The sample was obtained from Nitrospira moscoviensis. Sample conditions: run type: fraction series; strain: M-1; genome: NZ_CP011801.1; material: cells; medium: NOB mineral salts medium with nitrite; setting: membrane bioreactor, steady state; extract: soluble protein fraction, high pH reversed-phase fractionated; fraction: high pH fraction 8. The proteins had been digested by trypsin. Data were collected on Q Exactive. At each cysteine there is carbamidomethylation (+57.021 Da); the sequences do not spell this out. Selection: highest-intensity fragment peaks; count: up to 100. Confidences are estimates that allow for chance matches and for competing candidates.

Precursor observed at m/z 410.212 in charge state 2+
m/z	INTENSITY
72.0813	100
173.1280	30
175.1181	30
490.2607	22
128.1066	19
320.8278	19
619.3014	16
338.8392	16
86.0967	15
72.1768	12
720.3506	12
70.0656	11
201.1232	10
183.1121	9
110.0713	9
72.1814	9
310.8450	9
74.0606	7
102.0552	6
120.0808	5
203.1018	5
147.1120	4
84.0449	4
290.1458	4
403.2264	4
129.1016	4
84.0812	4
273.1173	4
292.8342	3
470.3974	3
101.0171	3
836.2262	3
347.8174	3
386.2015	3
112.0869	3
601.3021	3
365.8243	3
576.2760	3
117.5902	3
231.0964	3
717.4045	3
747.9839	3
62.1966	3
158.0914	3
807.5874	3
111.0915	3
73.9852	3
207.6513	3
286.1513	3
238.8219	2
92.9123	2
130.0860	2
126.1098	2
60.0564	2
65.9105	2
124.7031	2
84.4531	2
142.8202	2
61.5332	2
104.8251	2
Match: VTESLDR
Confidence in the match: almost certain, 99%
Modifications: none; Theoretical neutral mass: 818.4134 Da; Intensity explained: 59%; Cleavages seen: 6 of 6; From protein: Uncharacterized protein (NITMOv2_3622, A0A0K2GGQ1); Taxon: Nitrospira moscoviensis
Interpreted peaks:
72.0813,immonium V
173.1280,a2+
175.1181,y1+
490.2607,y4+
619.3014,y5+
86.0967,immonium L/I
720.3506,y6+
201.1232,b2+
183.1121,b2-H2O+
74.0606,immonium T
102.0552,immonium E
203.1018,int TE-CO
84.0449,immonium E-H2O
290.1458,y2+
403.2264,y3+
273.1173,y2-NH3+
386.2015,y3-NH3+
112.0869,immonium R-NH3
231.0964,int TE
158.0914,y1-NH3+